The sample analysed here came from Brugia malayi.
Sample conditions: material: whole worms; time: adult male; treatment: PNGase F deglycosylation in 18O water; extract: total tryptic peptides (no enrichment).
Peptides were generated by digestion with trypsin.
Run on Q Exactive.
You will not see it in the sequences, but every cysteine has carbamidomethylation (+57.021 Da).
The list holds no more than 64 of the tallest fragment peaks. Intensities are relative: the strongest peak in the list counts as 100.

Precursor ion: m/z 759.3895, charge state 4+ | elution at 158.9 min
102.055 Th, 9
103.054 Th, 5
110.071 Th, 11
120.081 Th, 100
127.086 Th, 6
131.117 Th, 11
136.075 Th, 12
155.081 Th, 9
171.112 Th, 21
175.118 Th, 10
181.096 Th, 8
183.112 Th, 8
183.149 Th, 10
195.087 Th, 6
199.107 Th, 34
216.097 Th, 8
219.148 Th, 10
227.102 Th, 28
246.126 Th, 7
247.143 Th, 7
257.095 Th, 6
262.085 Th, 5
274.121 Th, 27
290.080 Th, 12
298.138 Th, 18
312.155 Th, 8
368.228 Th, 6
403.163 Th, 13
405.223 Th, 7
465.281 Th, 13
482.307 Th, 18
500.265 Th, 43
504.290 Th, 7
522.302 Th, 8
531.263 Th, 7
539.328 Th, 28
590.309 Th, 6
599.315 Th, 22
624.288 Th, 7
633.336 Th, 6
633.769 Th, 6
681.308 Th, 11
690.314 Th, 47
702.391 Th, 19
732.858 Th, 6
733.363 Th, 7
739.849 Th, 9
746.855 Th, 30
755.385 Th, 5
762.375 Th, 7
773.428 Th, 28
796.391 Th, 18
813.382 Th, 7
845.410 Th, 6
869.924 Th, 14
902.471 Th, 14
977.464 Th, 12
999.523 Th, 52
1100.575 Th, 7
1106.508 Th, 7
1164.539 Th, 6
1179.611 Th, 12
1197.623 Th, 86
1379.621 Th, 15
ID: ICEPIGHVEETNIVFVPTPEAYGPPIR (0.99)
Elemental formula: C138H212N34O41S | Source protein: UNC-52/Perlecan, putative (Bm8494, A0A4E9FES7) | Protein's organism: Brugia malayi | Measured neutral mass: 3033.529 Da
Ions assigned: 120.081 = F immonium, 1197.623 = y11, 999.523 = y9, 690.314 = b12^2+, 500.265 = y9^2+, 199.107 = internal PT, 746.855 = b13^2+, 227.102 = internal EP, 773.428 = y7, 539.328 = y5, 274.121 = b2, 599.315 = y11^2+, 171.112 = internal IG, 702.391 = y6, 796.391 = b14^2+, 298.138 = internal PEA, 482.307 = y4, 1379.621 = b12, 869.924 = b15^2+, 902.471 = y8, 403.163 = b3, 465.281 = y4-NH3, 290.080 = internal CE, 1179.611 = y11-H2O, 136.075 = Y immonium, 681.308 = b12-H2O^2+, 110.071 = H immonium, 175.118 = y1, 219.148 = internal VF-CO, 155.081 = internal GP, 102.055 = E immonium, 216.097 = internal TN, 522.302 = y5-NH3, 181.096 = internal PT-H2O, 405.223 = internal PIGH, 504.290 = internal PIGHV, 624.288 = b11-H2O^2+, 247.143 = internal VF, 246.126 = a2, 1100.575 = y10, 127.086 = internal GP-CO, 368.228 = y3-NH3, 633.336 = internal PIGHVE, 195.087 = internal GH, 590.309 = y11-H2O^2+, 1164.539 = b10, 262.085 = internal CE-CO